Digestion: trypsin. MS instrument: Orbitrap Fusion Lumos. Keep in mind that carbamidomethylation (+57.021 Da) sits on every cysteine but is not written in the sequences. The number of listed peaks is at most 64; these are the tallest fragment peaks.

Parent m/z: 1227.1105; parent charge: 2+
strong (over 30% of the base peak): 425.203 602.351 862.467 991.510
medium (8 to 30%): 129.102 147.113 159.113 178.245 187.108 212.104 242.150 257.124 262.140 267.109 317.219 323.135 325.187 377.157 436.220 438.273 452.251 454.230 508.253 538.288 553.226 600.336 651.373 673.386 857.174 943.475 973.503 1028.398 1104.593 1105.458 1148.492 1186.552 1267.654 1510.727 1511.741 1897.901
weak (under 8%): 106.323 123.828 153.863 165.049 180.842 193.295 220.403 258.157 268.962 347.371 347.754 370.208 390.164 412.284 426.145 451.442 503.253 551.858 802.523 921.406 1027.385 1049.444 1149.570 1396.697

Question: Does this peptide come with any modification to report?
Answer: No, none to report.

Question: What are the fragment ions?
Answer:
129.102 y1-H2O
147.113 y1
159.113 a2
187.108 b2
212.104 internal PN
242.150 internal LQ
257.124 internal QQ
262.140 y2
325.187 internal PNL
370.208 internal LQQ
425.203 y3
438.273 internal PNLI
454.230 internal IEPN
503.253 internal YIEP
538.288 y4
651.373 y5
862.467 y7
943.475 b8
973.503 y8-H2O
991.510 y8
1104.593 y9
1186.552 b10
1267.654 y10
1396.697 y11
1897.901 y15

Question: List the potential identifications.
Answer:
1. SVLQQCNLNEYIEPNLIYDK (very strong)

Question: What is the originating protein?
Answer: Hydrolase (CTM59_11390, A0A2M8M8C3), residues 183 to 202; it is shared, with other genes numbering 11.

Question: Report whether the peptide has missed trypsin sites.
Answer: None.

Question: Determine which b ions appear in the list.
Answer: b2, b8 and b10.

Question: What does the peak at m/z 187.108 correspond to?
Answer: m/z 187.108 corresponds to b2, i.e. the first 2 residues (SV), charge 1+.